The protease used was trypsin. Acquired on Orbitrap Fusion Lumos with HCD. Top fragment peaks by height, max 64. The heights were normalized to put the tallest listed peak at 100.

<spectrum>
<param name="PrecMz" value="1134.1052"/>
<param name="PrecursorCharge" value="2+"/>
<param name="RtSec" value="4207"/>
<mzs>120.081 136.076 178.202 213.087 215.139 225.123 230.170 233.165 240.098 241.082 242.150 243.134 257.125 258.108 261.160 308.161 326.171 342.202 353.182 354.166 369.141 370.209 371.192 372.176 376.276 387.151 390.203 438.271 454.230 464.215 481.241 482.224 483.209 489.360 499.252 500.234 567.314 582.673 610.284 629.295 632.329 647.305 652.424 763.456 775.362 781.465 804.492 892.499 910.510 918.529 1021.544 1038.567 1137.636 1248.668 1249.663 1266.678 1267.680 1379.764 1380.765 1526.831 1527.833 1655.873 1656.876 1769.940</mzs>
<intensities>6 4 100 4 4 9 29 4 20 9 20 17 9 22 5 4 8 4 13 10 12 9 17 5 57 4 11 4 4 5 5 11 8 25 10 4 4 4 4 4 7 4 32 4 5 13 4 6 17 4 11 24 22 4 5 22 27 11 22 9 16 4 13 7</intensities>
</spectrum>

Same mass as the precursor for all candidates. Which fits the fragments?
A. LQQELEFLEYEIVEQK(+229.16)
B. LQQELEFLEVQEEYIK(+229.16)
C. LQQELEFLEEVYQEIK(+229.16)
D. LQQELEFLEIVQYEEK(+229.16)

B
Compare the matched b and y ions: 9 for A, 14 for B, 10 for C and 9 for D.

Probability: 0.99
Peak annotations: 376.276: y1, 652.424: y3, 230.170: intact tag, 1267.680: y8 iso1, 489.360: y2, 1038.567: y6, 1137.636: y7, 258.108: internal QE, 1266.678: y8, 242.150: b2, 240.098: internal QE-18, 910.510: y5, 243.134: internal EL, 371.192: internal QEL, 353.182: b3-17, 781.465: y4, 369.141: internal QEE-18, 482.224: b4-17, 1379.764: y9, 390.203: internal LEF, 1021.544: y6-17, 499.252: b4, 354.166: internal ELE-18, 1526.831: y10, 257.125: internal QQ, 370.209: b3, 225.123: b2-17, 892.499: y5-18, 120.081: imm(F), 1249.663: y8-18 iso1, 261.160: internal FL, 372.176: internal ELE, 481.241: b4-18, 1655.873: y11, 1248.668: y8-18, 500.234: internal QELE, 215.139: internal EL-28, 387.151: internal QEE, 342.202: internal LEV, 136.076: imm(Y), 763.456: y4-18, 233.165: internal FL-28